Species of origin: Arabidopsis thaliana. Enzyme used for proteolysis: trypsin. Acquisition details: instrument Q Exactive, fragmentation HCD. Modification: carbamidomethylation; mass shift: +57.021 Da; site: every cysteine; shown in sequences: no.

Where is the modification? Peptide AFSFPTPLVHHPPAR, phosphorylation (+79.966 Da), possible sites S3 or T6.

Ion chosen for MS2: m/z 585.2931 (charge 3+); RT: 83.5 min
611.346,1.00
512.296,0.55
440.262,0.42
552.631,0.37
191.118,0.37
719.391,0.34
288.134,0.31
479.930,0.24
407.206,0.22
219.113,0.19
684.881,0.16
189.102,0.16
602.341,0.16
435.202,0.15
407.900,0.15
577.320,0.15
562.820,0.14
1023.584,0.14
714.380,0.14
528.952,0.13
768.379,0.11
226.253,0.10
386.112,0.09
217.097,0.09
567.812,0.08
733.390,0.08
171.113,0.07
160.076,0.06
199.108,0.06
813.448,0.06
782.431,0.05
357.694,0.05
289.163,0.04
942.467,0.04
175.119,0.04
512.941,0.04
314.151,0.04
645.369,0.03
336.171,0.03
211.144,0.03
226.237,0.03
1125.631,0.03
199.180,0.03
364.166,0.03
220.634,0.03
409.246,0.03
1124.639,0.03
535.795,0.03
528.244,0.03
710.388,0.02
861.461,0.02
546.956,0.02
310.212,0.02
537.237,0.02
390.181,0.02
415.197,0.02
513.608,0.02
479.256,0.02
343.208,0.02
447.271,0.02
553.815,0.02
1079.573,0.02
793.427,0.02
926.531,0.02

The location is S3: AFS[Phospho]FPTPLVHHPPAR. It is S3, and not T6, that fits y10^2 at 562.820, y11^2 at 611.346 and y12^2 at 684.881.

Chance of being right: 99%
Peaks accounted for: 171.113 internal PT-CO | 175.119 y1 | 191.118 a2 | 199.108 internal PT | 211.144 internal PL | 219.113 b2 | 220.634 y4^2 | 288.134 b3-H3PO4 | 289.163 y5^2 | 310.212 internal PLV | 343.208 y3 | 357.694 y6^2 | 386.112 b3 | 409.246 internal PTPL | 435.202 b4-H3PO4 | 440.262 y4 | 447.271 internal PLVH | 512.296 y9^2 | 552.631 p-H3PO4^3 | 553.815 y10-H2O^2 | 562.820 y10^2 | 577.320 y5 | 602.341 y11-H2O^2 | 611.346 y11^2 | 645.369 internal PTPLVH | 684.881 y12^2 | 714.380 y6 | 719.391 y13-H3PO4^2 | 768.379 y13^2 | 813.448 y7 | 926.531 y8 | 1023.584 y9 | 1079.573 b10-H3PO4 | 1124.639 y10